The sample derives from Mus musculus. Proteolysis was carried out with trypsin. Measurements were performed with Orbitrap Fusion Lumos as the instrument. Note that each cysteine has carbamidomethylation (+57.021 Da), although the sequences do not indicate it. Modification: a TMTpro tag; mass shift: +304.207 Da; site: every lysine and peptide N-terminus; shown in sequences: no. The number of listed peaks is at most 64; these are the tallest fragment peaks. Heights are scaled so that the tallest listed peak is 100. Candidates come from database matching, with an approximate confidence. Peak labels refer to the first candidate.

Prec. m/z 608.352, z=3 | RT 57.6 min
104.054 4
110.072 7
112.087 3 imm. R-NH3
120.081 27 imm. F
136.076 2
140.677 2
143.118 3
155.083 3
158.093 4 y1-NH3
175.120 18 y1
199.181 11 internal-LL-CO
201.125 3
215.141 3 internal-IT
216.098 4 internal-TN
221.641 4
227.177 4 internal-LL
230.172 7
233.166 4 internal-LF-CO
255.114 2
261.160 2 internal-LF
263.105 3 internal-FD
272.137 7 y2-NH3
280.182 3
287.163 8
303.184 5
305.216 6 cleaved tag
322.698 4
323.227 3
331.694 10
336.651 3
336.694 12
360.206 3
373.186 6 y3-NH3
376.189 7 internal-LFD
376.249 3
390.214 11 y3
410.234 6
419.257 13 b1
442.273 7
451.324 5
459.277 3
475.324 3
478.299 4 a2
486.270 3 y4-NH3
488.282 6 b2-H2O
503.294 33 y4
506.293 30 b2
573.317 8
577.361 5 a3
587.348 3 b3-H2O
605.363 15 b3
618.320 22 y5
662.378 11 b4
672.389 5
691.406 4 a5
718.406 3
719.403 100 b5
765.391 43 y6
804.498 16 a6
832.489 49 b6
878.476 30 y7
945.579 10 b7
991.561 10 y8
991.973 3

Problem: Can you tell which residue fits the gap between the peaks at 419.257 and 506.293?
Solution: A residue mass of 87.032, that of serine (S), matches the observed gap of 87.036.

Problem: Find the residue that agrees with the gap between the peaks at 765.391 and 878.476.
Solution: The step is 113.085; leucine or isoleucine (L/I) has residue mass 113.084 and matches it.

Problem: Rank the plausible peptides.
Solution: NSVGGLLLFDITNR
How sure: 99%
Close rivals: none